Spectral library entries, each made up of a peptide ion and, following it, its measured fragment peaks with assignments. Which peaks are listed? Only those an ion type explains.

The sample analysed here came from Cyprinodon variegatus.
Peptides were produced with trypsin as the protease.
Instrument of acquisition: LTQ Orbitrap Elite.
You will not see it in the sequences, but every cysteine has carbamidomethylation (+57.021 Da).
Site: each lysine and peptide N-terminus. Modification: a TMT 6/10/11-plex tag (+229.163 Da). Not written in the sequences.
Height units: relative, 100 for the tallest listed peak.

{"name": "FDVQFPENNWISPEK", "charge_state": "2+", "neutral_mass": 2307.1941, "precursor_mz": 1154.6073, "x": [492.265, 719.393, 230.170, 602.371, 689.403, 866.463, 591.333, 377.239, 455.188, 341.147, 376.276, 838.468, 159.091, 563.341, 802.485, 349.243, 505.319, 415.174], "intensity": [100, 70, 55, 47, 46, 33, 29, 15, 13, 12, 12, 12, 11, 9, 9, 6, 6, 4], "ann": ["b2+", "b4+", "intact tag", "y3+", "y4+", "b5+", "b3+", "b1+", "int(PENN)", "int(PEN)", "y1+", "a5+", "W immonium", "a3+", "y5+", "a1+", "y2+", "int(NNW)"]}
Probability: 99%